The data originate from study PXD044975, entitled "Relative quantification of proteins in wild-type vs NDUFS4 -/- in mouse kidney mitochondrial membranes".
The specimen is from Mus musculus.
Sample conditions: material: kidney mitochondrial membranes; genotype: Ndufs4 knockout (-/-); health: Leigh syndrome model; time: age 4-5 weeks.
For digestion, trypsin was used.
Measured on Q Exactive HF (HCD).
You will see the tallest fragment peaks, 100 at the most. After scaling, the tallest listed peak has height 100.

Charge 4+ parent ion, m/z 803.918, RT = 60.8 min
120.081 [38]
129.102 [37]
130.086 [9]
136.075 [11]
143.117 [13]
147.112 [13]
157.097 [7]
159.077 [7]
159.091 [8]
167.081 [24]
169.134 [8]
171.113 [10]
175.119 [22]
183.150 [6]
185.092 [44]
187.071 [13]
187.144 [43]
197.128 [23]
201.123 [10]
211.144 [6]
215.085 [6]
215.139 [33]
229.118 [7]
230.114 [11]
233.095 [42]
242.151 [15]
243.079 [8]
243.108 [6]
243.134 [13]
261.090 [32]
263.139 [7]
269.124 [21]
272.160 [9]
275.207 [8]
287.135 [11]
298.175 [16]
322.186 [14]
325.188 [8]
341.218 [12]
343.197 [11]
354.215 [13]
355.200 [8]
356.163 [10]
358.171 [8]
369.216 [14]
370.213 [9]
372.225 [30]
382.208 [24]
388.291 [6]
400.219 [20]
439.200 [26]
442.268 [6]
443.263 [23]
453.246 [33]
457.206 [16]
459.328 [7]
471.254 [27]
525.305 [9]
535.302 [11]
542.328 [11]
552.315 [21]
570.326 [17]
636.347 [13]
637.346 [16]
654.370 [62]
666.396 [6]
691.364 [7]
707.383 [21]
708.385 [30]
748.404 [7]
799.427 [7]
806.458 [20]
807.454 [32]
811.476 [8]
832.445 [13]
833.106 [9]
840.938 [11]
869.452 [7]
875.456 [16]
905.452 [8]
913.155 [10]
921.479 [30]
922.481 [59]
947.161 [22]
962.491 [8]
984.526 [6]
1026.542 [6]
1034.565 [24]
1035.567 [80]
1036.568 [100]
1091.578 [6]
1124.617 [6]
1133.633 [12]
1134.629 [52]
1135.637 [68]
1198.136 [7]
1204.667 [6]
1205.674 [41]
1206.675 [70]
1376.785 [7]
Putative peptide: EMITLETTLEKLEGELQEANQSHQALKK as its M+1 isotope
Estimated probability: 85%
Modified residues: none
Theoretical neutral mass: 3210.6442 Da
Protein: V-type proton ATPase 116 kDa subunit a 4 (Atp6v0a4, Q920R6)
Protein's organism: Mus musculus
Residues whose order the peaks leave open: E1-M2, I3-T4, T7-L12, G14-L16, Q17-E18, A19-Q21, H23-Q24
Labelled peaks: 129.102 (y1-H2O); 130.086 (y1-NH3); 147.112 (y1); 233.095 (a2); 242.151 (y6(3+)); 243.079 (b2-H2O); 261.090 (b2); 275.207 (y2); 354.215 (y6-NH3(2+)); 356.163 (b3-H2O); 388.291 (y3); 457.206 (b4-H2O); 459.328 (y4); 691.364 (y12(2+)); 811.476 (y7); 832.445 (y22(3+)); 840.938 (y15(2+)); 875.456 (y23(3+)); 905.452 (y16(2+)); 913.155 (y24(3+)); 984.526 (y26(3+)); 1035.567 (y9-H2O); 1036.568 (y9-H2O M+1); 1124.617 (y10)